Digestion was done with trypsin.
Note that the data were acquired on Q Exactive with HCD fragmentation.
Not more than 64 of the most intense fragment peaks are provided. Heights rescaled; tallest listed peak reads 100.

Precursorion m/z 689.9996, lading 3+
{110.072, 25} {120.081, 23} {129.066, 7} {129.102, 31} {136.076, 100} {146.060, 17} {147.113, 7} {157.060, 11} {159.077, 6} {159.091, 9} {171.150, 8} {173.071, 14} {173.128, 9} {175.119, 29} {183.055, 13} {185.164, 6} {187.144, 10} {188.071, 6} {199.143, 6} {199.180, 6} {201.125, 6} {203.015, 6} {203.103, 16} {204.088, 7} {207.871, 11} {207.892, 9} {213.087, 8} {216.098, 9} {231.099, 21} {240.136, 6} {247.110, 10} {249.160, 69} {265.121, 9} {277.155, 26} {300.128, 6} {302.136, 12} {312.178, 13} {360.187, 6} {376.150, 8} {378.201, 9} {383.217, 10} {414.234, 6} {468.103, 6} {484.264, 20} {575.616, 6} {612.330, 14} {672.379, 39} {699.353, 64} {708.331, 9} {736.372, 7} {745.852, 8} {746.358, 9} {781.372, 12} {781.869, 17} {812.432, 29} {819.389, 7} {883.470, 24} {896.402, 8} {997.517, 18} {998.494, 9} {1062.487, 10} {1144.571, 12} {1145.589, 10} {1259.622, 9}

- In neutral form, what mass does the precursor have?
  Multiplying (m/z − 1.00728) by 3 gives a neutral mass of 2066.977 Da.

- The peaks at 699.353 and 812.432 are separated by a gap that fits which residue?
  The residue matching the gap of 113.079 is leucine or isoleucine (L/I), residue mass 113.084.

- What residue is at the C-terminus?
  R = arginine.

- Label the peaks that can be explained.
  - immonium H, 110.072
- immonium F, 120.081
- internal AG, 129.066
- immonium Y, 136.076
- internal LS-CO, 173.128
- y1, 175.119
- internal LS, 201.125
- internal TE-CO, 203.103
- internal TE-H2O, 213.087
- internal SQ, 216.098
- internal TE, 231.099
- a2, 249.160
- b2, 277.155
- internal TEA, 302.136
- y2, 312.178
- b3-H2O, 360.187
- b3, 378.201
- y3, 383.217
- y4, 484.264
- y5, 612.330
- y6, 699.353
- y13-H2O^2+, 708.331
- y14^2+, 745.852
- y14^2+ M+1, 746.358
- y15^2+, 781.372
- y15^2+ M+1, 781.869
- y7, 812.432
- y8, 883.470
- y17^2+, 896.402
- y9, 997.517
- y10, 1144.571
- y11, 1259.622

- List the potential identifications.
  - LYTEAGSSDFNALSQTAHR (0.99)

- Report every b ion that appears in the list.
  b2 and b3.

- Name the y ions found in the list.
  y1, y2, y3, y4, y5, y6, y7, y8, y9, y10, y11, y14, y15 and y17.

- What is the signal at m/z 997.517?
  The peak at m/z 997.517 belongs to y9, i.e. the last 9 residues (NALSQTAHR), charge 1+.

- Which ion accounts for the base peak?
  At m/z 136.076: immonium Y, corresponding to the immonium ion of tyrosine.